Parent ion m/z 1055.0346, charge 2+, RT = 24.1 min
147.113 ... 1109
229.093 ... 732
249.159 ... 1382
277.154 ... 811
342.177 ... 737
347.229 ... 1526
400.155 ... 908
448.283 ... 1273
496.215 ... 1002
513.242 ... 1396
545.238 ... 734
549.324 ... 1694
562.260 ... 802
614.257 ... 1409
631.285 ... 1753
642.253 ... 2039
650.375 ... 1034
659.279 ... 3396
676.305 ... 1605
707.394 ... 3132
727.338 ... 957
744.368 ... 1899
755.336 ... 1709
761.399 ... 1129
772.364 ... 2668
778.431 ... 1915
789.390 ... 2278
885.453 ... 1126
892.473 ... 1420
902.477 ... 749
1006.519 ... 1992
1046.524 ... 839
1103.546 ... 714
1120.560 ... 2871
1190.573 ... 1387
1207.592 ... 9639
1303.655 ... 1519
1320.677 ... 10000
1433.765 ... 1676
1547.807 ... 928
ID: LYGNNNILSNNNAGTTTTVK
Reliability: very high, 99%
Lower-ranked matches: -
Mods: none
Share of listed intensity explained: 82%
Cleavages seen: 14 of 19
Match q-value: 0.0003
Observed mass: 2108.055 Da
Termini: one end was not made by the enzyme
Ion assignments: {"y(1)": 147.11, "y(3)": 347.23, "y(5)": 549.32, "y(6)": 650.38, "y(7)": 707.39, "y(8)": 778.43, "y(9)": 892.47, "y(10)": 1006.52, "y(11)": 1120.56, "y(12)": 1207.59, "y(13)": 1320.68, "y(14)": 1433.77, "y(15)": 1547.81, "b(2)": 277.15, "b(5)": 562.26, "b(6)": 676.31, "b(7)": 789.39, "b(8)": 902.48, "b(10)": 1103.55, "y(8)-NH3": 761.40, "y(12)-NH3": 1190.57, "y(13)-NH3": 1303.66, "b(5)-NH3": 545.24, "b(6)-NH3": 659.28, "b(7)-NH3": 772.36, "b(8)-NH3": 885.45, "a(2)": 249.16, "parent-NH3 2+": 1046.52, "int(NN)": 229.09, "int(NNI)": 342.18, "int(GNNN)": 400.16}

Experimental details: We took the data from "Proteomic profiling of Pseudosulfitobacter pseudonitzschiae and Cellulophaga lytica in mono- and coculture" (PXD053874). Species listed for the study: Cellulophaga lytica and Pseudosulfitobacter pseudonitzschiae. Experimental condition: material: cells from agar colonies; medium: RMAR agar (1.2% agar). The protease here was trypsin. Fragmentation was carried out by HCD, with Orbitrap Exploris 480 as the instrument.